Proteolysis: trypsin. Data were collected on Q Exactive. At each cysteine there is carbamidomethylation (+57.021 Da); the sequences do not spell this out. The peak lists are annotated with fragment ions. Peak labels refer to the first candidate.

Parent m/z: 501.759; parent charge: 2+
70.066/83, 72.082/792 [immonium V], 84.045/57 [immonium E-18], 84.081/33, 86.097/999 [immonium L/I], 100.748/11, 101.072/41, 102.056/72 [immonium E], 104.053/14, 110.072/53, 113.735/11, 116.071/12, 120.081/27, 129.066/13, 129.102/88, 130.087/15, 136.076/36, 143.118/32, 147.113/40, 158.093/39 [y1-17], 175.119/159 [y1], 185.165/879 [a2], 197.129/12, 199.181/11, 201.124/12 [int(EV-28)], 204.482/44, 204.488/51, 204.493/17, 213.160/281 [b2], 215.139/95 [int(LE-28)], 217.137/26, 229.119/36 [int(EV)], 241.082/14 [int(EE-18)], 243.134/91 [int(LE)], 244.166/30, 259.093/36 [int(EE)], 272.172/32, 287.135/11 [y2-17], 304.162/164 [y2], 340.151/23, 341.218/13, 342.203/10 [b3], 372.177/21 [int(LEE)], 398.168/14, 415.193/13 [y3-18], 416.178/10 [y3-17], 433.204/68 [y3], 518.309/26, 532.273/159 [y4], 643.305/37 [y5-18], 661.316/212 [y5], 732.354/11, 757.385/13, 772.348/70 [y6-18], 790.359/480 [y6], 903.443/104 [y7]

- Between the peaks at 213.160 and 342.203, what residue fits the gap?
  The distance between the peaks is 129.043, which fits the residue mass of glutamate (E), 129.043.

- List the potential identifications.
  VLEEVEER
ID confidence: very strong
Alternatives: none close